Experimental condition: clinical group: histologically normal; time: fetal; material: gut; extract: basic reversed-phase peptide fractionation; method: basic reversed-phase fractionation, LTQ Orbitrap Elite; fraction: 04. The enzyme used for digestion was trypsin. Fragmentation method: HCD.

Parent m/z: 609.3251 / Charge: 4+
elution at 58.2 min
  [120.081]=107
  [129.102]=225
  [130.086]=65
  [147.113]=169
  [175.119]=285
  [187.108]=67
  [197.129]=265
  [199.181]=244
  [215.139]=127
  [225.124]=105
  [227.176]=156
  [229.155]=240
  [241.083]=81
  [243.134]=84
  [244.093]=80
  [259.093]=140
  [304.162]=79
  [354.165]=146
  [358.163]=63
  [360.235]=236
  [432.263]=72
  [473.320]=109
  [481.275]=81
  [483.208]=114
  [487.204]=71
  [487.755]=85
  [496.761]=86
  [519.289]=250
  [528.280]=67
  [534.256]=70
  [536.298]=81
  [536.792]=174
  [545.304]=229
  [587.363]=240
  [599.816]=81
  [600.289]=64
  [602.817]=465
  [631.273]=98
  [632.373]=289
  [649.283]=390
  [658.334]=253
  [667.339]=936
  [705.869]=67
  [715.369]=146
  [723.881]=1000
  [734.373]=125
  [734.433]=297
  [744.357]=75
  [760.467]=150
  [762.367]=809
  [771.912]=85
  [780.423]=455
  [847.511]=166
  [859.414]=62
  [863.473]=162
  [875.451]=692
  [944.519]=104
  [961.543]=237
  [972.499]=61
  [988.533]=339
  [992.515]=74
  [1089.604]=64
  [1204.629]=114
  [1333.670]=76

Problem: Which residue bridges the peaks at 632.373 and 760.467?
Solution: The distance between the peaks is 128.094, which fits the residue mass of lysine (K), 128.095.

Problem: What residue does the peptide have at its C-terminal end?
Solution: Arginine, symbol R.

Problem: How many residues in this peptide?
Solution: Number of residues: 20.

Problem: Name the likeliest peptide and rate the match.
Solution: KFEEDLLLLEDQNSKLSKER
ID confidence: 99%

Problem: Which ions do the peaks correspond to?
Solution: {"y12^2": 723.881, "y11^2": 667.339, "b6": 762.367, "b7": 875.451, "y10^2": 602.817, "y13^2": 780.423, "b5": 649.283, "b8": 988.533, "y5": 632.373, "y1": 175.119, "y11-18^2": 658.334, "y4": 519.289, "LL-28 internal": 199.181, "y8": 961.543, "y9^2": 545.304, "y9-17^2": 536.792, "LL internal": 227.176, "y6": 760.467, "y12-17^2": 715.369, "EE internal": 259.093, "LE-28 internal": 215.139, "a6": 734.373, "y10": 1204.629, "imm. F": 120.081, "LE-18 internal": 225.124, "y8-17": 944.519, "b5-18": 631.273, "y13-17^2": 771.912, "LE internal": 243.134, "y9-18^2": 536.298, "EE-18 internal": 241.083, "y8^2": 481.275, "DQ internal": 244.093, "y2": 304.162, "y11": 1333.670, "b6-18": 744.357, "EEDL internal": 487.204, "b4": 534.256, "y9": 1089.604, "EDL internal": 358.163}

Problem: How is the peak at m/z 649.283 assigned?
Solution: m/z 649.283 corresponds to b5, i.e. the first 5 residues (KFEED), charge 1+.

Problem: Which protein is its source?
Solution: Myosin-14 (MYH14, Q7Z406), residues 999 to 1018.

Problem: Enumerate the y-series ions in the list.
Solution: y1, y2, y4, y5, y6, y8, y9, y10, y11, y12 and y13.

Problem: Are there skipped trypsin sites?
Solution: It contains 3, located after K1, K15 and K18.